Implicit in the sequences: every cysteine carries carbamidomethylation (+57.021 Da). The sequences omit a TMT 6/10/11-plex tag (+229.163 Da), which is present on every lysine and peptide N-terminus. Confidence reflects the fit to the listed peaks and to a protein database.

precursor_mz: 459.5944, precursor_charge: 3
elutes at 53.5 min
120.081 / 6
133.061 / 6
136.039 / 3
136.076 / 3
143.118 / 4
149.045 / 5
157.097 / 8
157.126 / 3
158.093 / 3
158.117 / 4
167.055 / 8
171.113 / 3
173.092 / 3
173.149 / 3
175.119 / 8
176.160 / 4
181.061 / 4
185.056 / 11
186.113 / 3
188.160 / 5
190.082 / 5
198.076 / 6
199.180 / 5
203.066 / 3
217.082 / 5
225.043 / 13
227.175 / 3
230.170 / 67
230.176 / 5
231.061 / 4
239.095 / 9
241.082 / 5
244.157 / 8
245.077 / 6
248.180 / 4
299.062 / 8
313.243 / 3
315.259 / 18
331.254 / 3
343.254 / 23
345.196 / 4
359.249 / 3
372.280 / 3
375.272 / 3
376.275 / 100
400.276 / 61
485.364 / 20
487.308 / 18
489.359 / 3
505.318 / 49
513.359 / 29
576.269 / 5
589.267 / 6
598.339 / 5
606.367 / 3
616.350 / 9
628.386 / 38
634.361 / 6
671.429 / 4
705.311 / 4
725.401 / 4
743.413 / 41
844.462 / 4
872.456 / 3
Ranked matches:
1) IGLDDEEK (confident)
Elemental formula: C54[13C]8H103N11[15N]2O21; Calculated monoisotopic mass: 1375.7601 Da; Precursor mass error: +1.0 ppm; Share of listed intensity explained: 73%; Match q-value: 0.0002; Precursor neutral mass: 1375.761 Da; Order not shown by the fragments: none
Peak labels:
376.275  y1
505.318  y2
634.361  y3
343.254  b1
400.276  b2
513.359  b3
628.386  b4
743.413  b5
872.456  b6
359.249  y1-NH3
487.308  y2-H2O
244.157  y2-H2O 2+
616.350  y3-H2O
725.401  b5-H2O
315.259  a1
372.280  a2
485.364  a3
844.462  a6
143.118  internal GL-CO
171.113  internal GL
203.066  internal DD-CO
217.082  internal DE-CO
231.061  internal DD
245.077  internal DE
230.170  cleaved tag

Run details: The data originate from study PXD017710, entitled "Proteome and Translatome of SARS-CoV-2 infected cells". The specimen is from Homo sapiens. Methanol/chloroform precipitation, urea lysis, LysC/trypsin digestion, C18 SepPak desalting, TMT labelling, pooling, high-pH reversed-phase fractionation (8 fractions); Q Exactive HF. Protein cleavage by trypsin. Instrument: Q Exactive HF; fragmentation: HCD.